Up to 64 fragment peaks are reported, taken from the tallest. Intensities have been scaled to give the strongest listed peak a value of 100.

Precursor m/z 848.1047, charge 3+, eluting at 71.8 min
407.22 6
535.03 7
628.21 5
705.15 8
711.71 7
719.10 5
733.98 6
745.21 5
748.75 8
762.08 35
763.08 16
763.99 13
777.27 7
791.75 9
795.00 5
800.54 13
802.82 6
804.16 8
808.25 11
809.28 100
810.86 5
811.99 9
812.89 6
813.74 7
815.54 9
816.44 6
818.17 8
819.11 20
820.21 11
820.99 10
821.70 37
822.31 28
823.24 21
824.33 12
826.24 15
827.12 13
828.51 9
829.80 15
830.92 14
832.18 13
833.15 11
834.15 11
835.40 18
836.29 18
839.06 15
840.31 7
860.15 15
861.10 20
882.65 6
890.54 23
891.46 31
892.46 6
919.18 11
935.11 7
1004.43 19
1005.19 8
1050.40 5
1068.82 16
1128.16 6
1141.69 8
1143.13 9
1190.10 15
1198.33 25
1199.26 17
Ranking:
* AHTDAGGVILLFQDDQVGGLQM[Oxidation]LK (0.90)
Modifications: oxidation on M22
Molecular formula: C111H180N30O36S
Mass error: +1.0 ppm
Annotation:
407.22 6 n/a
535.03 7 n/a
628.21 5 n/a
705.15 8 y(6)+
711.71 7 n/a
719.10 5 n/a
733.98 6 n/a
745.21 5 y(7)-NH3+
748.75 8 n/a
762.08 35 y(7)+
763.08 16 y(7)+ isotope
763.99 13 n/a
777.27 7 b(15)++
791.75 9 n/a
795.00 5 n/a
800.54 13 n/a
802.82 6 n/a
804.16 8 n/a
808.25 11 n/a
809.28 100 n/a
810.86 5 n/a
811.99 9 n/a
812.89 6 n/a
813.74 7 n/a
815.54 9 n/a
816.44 6 n/a
818.17 8 n/a
819.11 20 n/a
820.21 11 n/a
820.99 10 n/a
821.70 37 n/a
822.31 28 b(9)+
823.24 21 n/a
824.33 12 n/a
826.24 15 n/a
827.12 13 n/a
828.51 9 n/a
829.80 15 n/a
830.92 14 n/a
832.18 13 b(16)-H2O++
833.15 11 n/a
834.15 11 n/a
835.40 18 n/a
836.29 18 n/a
839.06 15 n/a
840.31 7 n/a
860.15 15 n/a
861.10 20 y(8)+ or y(15)++
882.65 6 n/a
890.54 23 n/a
891.46 31 n/a
892.46 6 n/a
919.18 11 b(18)++
935.11 7 b(10)+
1004.43 19 b(20)++
1005.19 8 n/a
1050.40 5 y(20)-H2O++
1068.82 16 b(21)++
1128.16 6 n/a
1141.69 8 b(22)++
1143.13 9 n/a
1190.10 15 n/a
1198.33 25 b(23)++
1199.26 17 n/a

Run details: The peptides come from proteins digested with trypsin. Fragmented by CID. Low-resolution MS/MS; allow 0.5 m/z on fragment masses.